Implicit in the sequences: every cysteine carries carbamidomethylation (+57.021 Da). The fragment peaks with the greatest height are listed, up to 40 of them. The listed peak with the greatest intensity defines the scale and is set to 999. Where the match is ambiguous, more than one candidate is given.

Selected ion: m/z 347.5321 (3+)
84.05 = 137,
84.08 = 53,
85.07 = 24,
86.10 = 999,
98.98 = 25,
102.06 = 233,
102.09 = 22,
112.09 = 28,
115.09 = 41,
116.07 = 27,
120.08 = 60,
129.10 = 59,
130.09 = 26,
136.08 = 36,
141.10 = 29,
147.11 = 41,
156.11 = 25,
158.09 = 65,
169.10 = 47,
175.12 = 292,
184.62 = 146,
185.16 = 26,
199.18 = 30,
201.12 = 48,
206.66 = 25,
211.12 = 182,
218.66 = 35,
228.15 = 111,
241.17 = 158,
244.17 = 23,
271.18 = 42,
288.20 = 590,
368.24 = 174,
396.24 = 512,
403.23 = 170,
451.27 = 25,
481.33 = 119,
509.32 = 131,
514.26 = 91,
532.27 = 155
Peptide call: [-17.0265]-QKRIEQQK - 95%
Modifications: cyclisation to pyroglutamate on the N-terminus
Calculated monoisotopic mass: 1039.5774 Da
Error: -2.9 ppm
Intensity explained: 58%
Bond coverage: 4 of 7
Taxon: Homo sapiens
Ions assigned: 84.05 a1 | 84.08 imm K-NH3 | 86.10 imm L/I | 102.06 imm E | 112.09 imm R-NH3 | 129.10 y1-H2O | 130.09 y1-NH3 | 147.11 y1 | 368.24 a3 | 396.24 b3 | 403.23 y3 | 481.33 a4 | 509.32 b4 | 514.26 y4-H2O | 532.27 y4

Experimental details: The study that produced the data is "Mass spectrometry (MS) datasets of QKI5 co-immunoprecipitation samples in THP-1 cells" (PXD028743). The sample was taken from Homo sapiens. Sample conditions: strain: THP-1; material: nuclear lysate; treatment: anti-QKI5 immunoprecipitation. enzyme=trypsin. Data were collected with HCD fragmentation on Q Exactive.